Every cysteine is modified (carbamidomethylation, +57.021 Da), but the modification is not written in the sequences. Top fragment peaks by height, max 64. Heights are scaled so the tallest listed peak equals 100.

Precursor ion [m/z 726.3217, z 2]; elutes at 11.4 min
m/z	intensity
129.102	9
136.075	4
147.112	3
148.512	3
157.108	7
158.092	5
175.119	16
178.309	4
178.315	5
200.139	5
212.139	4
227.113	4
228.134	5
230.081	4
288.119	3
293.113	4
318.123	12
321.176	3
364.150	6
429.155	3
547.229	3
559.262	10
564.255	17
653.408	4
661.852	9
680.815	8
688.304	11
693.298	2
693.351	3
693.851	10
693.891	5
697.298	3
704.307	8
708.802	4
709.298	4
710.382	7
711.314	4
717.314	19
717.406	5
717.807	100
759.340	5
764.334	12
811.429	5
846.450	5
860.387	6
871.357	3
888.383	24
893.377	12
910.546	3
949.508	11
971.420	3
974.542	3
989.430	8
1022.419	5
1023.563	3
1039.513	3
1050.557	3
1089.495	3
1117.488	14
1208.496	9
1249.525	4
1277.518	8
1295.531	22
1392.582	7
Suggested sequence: RSWEEAETQCR
Conf.: 0.99
Chemical formula: C58H90N20O22S
Calculated monoisotopic mass: 1450.6259 Da
Precursor error: +2.0 ppm
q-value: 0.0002
Species: Homo sapiens
Ions assigned: y1 at 175.12, y4 at 564.26, y5 at 693.30, y6 at 764.33, y7 at 893.38, y8 at 1022.42, y9 at 1208.50, y10 at 1295.53, b4 at 559.26, b5 at 688.30, b6 at 759.34, b7 at 888.38, b8 at 989.43, b9 at 1117.49, b10 at 1277.52, y1-H2O at 157.11, y1-NH3 at 158.09, y2-NH3 at 318.12, y4-NH3 at 547.23, b2-NH3 at 227.11, b7-NH3 at 871.36, b8-H2O at 971.42, a7 at 860.39, a9 at 1089.50, a10 at 1249.53, precursor-H2O++ at 717.31, precursor-NH3++ at 717.81

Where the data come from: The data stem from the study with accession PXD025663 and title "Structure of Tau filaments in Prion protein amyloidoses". organism=Homo sapiens. Recorded for this sample: material: frontal cortex; clinical group: Alzheimer disease; extract: sarkosyl-insoluble Tau fraction. Proteolysis was carried out with trypsin. Recorded with HCD fragmentation (instrument: Orbitrap Fusion Lumos).